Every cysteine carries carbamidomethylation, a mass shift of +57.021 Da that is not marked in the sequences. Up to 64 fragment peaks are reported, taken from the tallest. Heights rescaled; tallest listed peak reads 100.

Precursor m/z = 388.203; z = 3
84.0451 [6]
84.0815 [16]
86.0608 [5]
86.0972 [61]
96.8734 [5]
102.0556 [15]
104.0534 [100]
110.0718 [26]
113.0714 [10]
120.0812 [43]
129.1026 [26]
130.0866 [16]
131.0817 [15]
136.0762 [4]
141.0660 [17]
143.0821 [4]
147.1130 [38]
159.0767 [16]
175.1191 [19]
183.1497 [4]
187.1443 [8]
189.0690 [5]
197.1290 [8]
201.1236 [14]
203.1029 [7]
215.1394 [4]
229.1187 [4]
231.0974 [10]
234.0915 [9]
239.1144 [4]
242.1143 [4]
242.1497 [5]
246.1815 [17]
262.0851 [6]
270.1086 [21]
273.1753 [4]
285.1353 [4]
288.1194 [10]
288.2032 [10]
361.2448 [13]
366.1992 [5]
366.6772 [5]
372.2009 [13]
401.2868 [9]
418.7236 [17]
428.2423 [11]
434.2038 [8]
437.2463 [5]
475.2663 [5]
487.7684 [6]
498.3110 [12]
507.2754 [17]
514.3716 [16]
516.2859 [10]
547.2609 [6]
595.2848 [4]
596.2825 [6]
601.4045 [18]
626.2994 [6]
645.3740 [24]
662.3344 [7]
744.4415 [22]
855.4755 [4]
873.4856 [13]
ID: MGTEVFHTLK
Assignment confidence: 99%
Formula: C52H83N13O15S; Matched intensity: 72%; Bonds covered: 7 of 9; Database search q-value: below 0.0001; Order not shown by the fragments: F6-H7, T8-L9
Peak identities:
M immonium	104.05
L/I immonium	86.10
F immonium	120.08
y1	147.11
H immonium	110.07
y1-H2O	129.10
y5	645.37
y6	744.44
int(GTE-H2O)	270.11
int(GT-H2O)	141.07
y9-H2O^2+	507.28
y1-NH3	130.09
K-NH3 immonium	84.08
int(GT)	159.08
int(GT-CO)	131.08
E immonium	102.06
int(EV-CO)	201.12
y3	361.24
y7	873.49
y7-H2O^2+	428.24
int(GTE)	288.12
y9^2+	516.29
int(TE)	231.10
int(TL-CO)	187.14
int(TL-H2O)	197.13
int(TE-CO)	203.10
E-H2O immonium	84.05
y8^2+	487.77
b2	189.07
y7^2+	437.25
int(TL)	215.14
int(FH)	285.14
int(HT)	239.11
int(EV)	229.12
y7-H2O	855.48

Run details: Proteins were digested with trypsin. Note that the data were acquired on Q Exactive with HCD fragmentation.